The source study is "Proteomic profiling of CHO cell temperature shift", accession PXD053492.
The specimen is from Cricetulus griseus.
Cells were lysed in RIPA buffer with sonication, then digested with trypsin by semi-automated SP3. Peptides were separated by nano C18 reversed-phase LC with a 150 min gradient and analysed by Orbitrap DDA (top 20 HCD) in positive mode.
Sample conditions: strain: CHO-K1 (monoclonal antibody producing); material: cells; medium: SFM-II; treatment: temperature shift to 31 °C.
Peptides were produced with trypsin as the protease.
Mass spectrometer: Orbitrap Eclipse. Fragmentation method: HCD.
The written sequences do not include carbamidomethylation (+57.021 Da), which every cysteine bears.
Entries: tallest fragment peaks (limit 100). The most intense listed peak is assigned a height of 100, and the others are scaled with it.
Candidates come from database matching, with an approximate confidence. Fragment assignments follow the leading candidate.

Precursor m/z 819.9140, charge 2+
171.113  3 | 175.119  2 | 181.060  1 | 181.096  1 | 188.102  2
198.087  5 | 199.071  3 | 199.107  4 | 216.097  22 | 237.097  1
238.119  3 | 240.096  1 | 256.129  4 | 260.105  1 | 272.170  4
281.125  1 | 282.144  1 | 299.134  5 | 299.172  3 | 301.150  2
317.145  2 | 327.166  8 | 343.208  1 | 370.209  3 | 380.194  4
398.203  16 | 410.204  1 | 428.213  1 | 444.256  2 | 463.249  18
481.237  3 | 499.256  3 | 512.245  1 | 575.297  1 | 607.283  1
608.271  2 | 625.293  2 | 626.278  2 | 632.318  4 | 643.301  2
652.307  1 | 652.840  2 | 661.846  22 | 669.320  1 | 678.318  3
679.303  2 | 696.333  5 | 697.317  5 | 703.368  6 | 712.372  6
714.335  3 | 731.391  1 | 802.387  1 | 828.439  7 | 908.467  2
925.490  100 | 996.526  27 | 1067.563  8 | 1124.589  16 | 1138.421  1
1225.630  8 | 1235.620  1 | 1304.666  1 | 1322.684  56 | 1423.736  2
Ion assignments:
ion	m/z
internal TP-CO	171.113
y1	175.119
internal TP-H2O	181.096
a2	188.102
b2-H2O	198.087
b2-NH3	199.071
internal TP	199.107
b2	216.097
internal PTG-H2O	238.119
internal PTG	256.129
y2	272.170
b3-H2O	299.134
internal TGAA	301.150
b3	317.145
internal PTGA	327.166
y3	343.208
internal PTGAA	398.203
y4	444.256
y9^2	463.249
y5	575.297
b7-H2O	625.293
b7-NH3	626.278
y6	632.318
b7	643.301
y14-H2O^2	652.840
y14^2	661.846
b8-H2O	696.333
b8-NH3	697.317
y15-H2O^2	703.368
y15^2	712.372
b8	714.335
y7	731.391
y8	828.439
y9-NH3	908.467
y9	925.490
y10	996.526
y11	1067.563
y12	1124.589
y13	1225.630
y14-H2O	1304.666
y14	1322.684
y15	1423.736
Proposed sequence: NTTPTGAAPPVGMTAPR (99%)
Monoisotopic mass: 1637.8195 Da
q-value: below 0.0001
Observed mass: 1637.813 Da